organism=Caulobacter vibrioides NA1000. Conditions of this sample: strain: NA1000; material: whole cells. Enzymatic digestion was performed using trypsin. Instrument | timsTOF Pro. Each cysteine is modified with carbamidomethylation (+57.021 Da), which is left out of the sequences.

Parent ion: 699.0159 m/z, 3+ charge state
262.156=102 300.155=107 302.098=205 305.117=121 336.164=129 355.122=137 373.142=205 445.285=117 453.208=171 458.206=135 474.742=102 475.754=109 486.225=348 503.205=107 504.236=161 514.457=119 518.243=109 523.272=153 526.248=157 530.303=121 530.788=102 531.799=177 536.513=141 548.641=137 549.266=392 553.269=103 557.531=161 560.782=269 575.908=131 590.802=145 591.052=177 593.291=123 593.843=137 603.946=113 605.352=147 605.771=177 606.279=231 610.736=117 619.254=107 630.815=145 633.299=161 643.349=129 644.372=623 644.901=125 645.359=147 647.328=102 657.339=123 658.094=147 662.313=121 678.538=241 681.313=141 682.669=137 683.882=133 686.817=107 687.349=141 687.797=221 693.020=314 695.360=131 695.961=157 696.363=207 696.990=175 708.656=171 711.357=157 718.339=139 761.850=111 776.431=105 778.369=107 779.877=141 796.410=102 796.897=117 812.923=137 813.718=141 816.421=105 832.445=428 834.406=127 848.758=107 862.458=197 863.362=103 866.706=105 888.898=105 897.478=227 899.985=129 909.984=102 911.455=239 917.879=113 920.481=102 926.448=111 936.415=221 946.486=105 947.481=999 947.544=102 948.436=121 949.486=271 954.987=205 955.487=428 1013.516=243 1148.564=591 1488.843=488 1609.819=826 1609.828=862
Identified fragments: 445.285 (y4); 644.372 (y6); 832.445 (y8); 947.481 (y9); 530.788 (y10^2+); 1609.819 (y15); 897.478 (y17^2+); 954.987 (y18^2+); 302.098 (b3); 373.142 (b4); 486.225 (b5); 936.415 (b9); 518.243 (b10^2+); 1148.564 (b11); 761.850 (b15^2+); 796.410 (y15-H2O^2+); 796.897 (y15-NH3^2+); 946.486 (y18-NH3^2+); 355.122 (b4-H2O); 693.020 (precursor-H2O^3+); 300.155 (int(DAI)); 453.208 (int(HTDV)); 955.487 (y18^2+ 13C)
Call: ADDAIPHTDVLN[Deamidated]STAQGQLK (95%)
Mods: deamidation on N12; Calculated monoisotopic mass: 2094.0229 Da; Precursor error: +1.4 ppm; Matched intensity: 36%; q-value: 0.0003; Protein: UPF0335 protein CCNA_03428 (CCNA_03428, B8H4R9); Protein positions: 2-21; Neutral mass: 2094.026 Da; Order taken from the database: A1-D2, P6-D9, S13-T14, G17-K20